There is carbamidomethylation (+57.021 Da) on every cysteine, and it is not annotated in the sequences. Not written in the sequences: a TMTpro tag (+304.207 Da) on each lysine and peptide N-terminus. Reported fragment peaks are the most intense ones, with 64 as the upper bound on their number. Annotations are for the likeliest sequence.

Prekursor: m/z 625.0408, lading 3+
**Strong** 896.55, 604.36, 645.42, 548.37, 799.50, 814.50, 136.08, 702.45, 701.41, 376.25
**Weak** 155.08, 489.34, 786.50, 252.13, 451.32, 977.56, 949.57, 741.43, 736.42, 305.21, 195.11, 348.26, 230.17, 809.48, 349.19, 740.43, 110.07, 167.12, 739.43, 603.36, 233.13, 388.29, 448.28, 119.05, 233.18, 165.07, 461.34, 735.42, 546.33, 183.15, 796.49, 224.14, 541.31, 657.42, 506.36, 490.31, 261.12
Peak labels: 451.32 y1 +K; 548.37 y2 +P; 645.42 y3 +P; 702.45 y4 +G; 799.50 y5 +P; 896.55 y6 +P; 376.25 b1 +A; 489.34 b2 +L; 604.36 b3 +D; 701.41 b4 +P; 814.50 b5 +L; 977.56 b6 +Y; 740.43 y11-H2O 2+; 796.49 b5-H2O; 348.26 a1; 461.34 a2; 786.50 a5; 949.57 a6; 155.08 PG internal; 167.12 PP-CO internal; 195.11 PP internal; 233.13 YP-CO internal; 252.13 PPG internal; 261.12 YP internal; 349.19 PPGP internal; 136.08 Y immonium; 305.21 cleaved tag
Top hit: ALDPLYPPGPPK
How sure: 0.99
PTMs: only the fixed ones
Chemical formula: C77[13C]14H143N15[15N]4O22
Monoisotopic mass: 1872.1006 Da
Precursor error: -0.0 ppm
Matched intensity: 92%
Cleavages seen: 11 of 11
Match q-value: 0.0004
Protein: Titin (TTN, A0A9F5I8Y1)
Observed mass: 1872.101 Da

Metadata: The biological material was derived from Python bivittatus. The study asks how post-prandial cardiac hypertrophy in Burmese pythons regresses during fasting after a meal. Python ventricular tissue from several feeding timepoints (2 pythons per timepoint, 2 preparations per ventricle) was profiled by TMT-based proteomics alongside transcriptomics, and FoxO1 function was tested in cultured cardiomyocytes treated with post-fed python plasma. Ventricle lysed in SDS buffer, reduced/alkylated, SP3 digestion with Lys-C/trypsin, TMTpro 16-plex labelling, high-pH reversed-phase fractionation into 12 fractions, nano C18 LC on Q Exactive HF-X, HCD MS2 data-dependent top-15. Sample conditions: material: heart ventricle tissue; mixed: pooled feeding timepoints (TMT multiplex). Protein digestion was performed with trypsin. Instrument | Q Exactive HF-X. Note that fragments of known charge are reported as if singly charged.